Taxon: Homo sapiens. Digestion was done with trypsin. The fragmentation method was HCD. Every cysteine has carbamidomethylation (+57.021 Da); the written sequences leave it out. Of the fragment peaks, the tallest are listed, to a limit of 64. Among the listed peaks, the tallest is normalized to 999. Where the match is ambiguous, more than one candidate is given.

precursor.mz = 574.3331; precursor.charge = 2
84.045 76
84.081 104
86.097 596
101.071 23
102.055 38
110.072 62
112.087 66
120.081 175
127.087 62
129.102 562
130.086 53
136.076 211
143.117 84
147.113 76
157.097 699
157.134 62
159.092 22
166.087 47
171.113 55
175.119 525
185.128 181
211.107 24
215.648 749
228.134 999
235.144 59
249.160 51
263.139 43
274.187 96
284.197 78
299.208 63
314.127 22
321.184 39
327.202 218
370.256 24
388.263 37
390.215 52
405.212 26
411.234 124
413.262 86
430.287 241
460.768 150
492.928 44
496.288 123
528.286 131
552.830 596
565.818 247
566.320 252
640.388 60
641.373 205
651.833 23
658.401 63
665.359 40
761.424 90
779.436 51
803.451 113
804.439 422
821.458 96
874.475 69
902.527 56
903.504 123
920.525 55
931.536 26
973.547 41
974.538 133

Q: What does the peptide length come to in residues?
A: Residues: 9.

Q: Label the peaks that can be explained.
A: 228.134 [b2], 157.097 [b1], 86.097 [immonium L/I], 129.102 [a1], 175.119 [y1], 804.439 [y6-NH3], 566.320 [p-NH3(2+) 13C], 565.818 [p-NH3(2+)], 430.287 [y3], 327.202 [b3], 136.076 [immonium Y], 641.373 [y5-NH3], 460.768 [y7(2+)], 974.538 [y8-NH3], 528.286 [y4-NH3], 411.234 [y6(2+)], 903.504 [y7-NH3], 496.288 [y8(2+)], 803.451 [y6-H2O], 274.187 [y2], 821.458 [y6], 413.262 [y3-NH3], 143.117 [internal-AV-CO], 874.475 [b7], 112.087 [immonium R-NH3], 299.208 [a3], 658.401 [y5], 640.388 [y5-H2O], 235.144 [internal-VY-CO], 902.527 [y7-H2O], 920.525 [y7], 171.113 [internal-AV], 263.139 [internal-VY], 973.547 [b8]

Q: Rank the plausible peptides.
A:
  [Carbamyl]-LAVYIDRVR: 0.99

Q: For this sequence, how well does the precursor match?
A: The error is +0.6 ppm, given a calculated m/z of 574.3327.

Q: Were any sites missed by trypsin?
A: Missed cleavage count: 1; located after R7.